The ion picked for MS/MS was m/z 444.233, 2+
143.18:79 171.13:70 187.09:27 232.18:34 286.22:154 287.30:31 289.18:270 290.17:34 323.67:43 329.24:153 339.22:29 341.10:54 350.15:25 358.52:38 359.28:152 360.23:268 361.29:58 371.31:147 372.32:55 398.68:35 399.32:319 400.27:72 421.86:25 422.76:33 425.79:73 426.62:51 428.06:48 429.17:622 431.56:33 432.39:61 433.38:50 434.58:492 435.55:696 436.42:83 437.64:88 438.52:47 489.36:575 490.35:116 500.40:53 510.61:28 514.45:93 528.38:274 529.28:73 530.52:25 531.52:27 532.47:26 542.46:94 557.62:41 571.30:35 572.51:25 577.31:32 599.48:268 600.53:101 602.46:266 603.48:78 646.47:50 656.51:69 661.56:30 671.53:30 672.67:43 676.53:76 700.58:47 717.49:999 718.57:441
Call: GIDIEAGGR
Est. probability: 0.99
Monoisotopic mass: 886.4508 Da | Matched intensity: 66% | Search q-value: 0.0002
Fragment matches:
y2 232.18
y3 289.18
y4 360.23
y5 489.36
y6 602.46
y7 717.49
y7++ 359.28
b2 171.13
b3 286.22
b4 399.32
b5 528.38
b6 599.48
b7 656.51
a2 143.18
a4 371.31
a5 500.40
precursor-H2O++ 435.55
y4 iso1 361.29
b4 iso1 400.27
y5 iso1 490.35
b5 iso1 529.28
b6 iso1 600.53
y6 iso1 603.48
y7 iso1 718.57

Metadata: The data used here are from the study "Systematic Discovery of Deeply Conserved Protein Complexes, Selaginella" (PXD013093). The origin of the sample is Selaginella moellendorffii. Conditions of this sample: run type: fraction series; material: green tissue; extract: native protein extract, size exclusion chromatography; fraction: SEC fraction 03. Protein cleavage by trypsin. Spectra were acquired on Orbitrap Fusion Lumos. Expect fragment mass errors of up to 0.5 m/z.